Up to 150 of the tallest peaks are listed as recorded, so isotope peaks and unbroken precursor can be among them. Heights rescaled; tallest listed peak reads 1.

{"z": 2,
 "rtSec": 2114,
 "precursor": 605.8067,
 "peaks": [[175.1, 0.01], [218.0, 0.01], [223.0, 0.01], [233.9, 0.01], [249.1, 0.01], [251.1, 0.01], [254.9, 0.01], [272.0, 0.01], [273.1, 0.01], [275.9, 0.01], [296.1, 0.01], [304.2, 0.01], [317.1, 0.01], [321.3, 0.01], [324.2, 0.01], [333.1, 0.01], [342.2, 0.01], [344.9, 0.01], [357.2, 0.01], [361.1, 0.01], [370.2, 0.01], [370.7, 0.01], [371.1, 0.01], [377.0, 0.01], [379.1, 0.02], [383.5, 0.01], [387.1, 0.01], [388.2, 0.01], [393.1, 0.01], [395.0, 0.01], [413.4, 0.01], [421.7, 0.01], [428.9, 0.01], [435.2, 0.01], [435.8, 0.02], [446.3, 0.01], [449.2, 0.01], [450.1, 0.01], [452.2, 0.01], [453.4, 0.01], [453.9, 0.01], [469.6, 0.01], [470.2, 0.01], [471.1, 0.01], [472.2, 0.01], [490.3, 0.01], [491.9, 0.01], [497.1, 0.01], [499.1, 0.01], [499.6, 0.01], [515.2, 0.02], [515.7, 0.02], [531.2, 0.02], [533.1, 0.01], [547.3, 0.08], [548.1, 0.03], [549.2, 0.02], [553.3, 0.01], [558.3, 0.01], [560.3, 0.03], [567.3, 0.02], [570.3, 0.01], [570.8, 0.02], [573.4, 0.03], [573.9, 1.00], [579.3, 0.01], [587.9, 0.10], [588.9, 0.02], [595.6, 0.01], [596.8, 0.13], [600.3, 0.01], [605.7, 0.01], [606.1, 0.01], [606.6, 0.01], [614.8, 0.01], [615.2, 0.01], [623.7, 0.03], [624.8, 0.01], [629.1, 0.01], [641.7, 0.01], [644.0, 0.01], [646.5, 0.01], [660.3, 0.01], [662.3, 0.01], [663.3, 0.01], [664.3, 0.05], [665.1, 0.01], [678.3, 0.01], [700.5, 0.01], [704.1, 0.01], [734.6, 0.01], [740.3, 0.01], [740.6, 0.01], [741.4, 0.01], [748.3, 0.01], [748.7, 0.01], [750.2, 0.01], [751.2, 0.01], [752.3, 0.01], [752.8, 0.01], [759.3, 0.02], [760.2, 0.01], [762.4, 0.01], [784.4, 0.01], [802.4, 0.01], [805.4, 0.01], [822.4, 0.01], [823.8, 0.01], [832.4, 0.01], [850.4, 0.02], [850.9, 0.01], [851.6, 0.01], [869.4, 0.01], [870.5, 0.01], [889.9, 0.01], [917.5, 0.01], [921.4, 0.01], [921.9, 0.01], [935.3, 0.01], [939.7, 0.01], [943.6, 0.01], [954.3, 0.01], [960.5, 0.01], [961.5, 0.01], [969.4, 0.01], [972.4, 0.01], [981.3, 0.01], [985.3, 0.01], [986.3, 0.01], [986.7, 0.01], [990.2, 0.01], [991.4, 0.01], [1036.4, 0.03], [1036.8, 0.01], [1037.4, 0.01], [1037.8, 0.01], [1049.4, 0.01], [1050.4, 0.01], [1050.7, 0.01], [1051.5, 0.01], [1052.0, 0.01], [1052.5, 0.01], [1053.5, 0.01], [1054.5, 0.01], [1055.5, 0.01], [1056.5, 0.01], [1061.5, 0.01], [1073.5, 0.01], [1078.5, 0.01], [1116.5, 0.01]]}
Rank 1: (+304.21)-M(+15.99)PDSVADR (0.99)
Modified residues: a TMTpro tag on the N-terminus and oxidation on M1 | Molecular formula: C43[13C]7H84N12[15N]2O18S | Calculated monoisotopic mass: 1209.5984 Da | Precursor mass error: +0.3 ppm | Share of listed intensity explained: 14% | Backbone bonds with an ion: 2 of 7
Peak labels:
| m/z | ion |
|---|---|
| 547.3 | y5 |
| 548.1 | y5 13C |
| 596.8 | prec-H2O²⁺ |
| 664.3 | b3 |
| 665.1 | b3 13C |
| 1036.4 | b7 |

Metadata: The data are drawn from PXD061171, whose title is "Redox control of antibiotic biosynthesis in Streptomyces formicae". Organism of origin: Streptomyces formicae. Sample conditions: material: whole-cell biomass; medium: SFM agar; time: 5 days growth. Peptides were generated by digestion with trypsin. Recorded with CID fragmentation (instrument: Orbitrap Eclipse). MS2 resolution: low (0.5 m/z tolerance).